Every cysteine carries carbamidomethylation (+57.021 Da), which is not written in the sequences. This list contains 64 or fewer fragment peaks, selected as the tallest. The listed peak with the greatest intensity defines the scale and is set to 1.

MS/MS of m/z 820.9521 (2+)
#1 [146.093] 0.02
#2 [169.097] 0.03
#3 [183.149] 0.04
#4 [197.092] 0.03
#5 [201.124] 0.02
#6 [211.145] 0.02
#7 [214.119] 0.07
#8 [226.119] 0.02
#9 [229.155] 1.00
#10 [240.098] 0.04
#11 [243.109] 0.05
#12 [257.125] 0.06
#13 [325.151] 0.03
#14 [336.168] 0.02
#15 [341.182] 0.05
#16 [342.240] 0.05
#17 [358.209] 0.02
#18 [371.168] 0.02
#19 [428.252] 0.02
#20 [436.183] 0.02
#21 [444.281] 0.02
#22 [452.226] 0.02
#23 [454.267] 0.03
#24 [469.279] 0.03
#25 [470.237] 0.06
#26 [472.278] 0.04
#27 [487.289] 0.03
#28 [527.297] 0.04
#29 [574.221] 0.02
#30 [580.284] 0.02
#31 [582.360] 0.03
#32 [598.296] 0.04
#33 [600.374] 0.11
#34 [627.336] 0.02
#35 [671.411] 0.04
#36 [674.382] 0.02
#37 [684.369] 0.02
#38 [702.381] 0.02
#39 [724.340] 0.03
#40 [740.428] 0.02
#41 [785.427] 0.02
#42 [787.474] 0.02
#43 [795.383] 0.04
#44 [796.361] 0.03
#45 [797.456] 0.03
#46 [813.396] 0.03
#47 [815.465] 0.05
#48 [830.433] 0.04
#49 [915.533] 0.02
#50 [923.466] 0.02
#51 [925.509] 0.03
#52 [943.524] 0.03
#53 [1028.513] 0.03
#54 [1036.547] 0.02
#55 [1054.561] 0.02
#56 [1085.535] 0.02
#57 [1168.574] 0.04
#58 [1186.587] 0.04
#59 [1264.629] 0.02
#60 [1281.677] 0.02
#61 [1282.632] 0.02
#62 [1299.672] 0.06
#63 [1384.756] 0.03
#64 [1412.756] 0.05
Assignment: VNQQQGSAKSGTLLPL (99%)
PTMs: none; Formula: C70H121N21O24; Error: +0.2 ppm; Explained intensity: 63%; Bonds covered: 9 of 15; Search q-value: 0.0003; Protein match: Pleiotropic regulator 1 (plrg-1, G5EEL2); Order not fixed by the main ion series: V1-N2, G6-A8, K9-S10, P15-L16
Matched peaks: 229.155 y2, 342.240 y3, 214.119 b2, 470.237 b4, 598.296 b5, 813.396 b8, 1028.513 b10, 1085.535 b11, 1186.587 b12, 1299.672 b13, 1412.756 b14, 211.145 y2-H2O, 197.092 b2-NH3, 325.151 b3-NH3, 452.226 b4-H2O, 580.284 b5-H2O, 724.340 b7-H2O, 795.383 b8-H2O, 796.361 b8-NH3, 923.466 b9-H2O, 1168.574 b12-H2O, 1282.632 b13-NH3, 1384.756 a14, 243.109 internal NQ, 257.125 internal QQ, 371.168 internal NQQ

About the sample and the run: This one is from Caenorhabditis elegans. The enzyme used for digestion was chymotrypsin.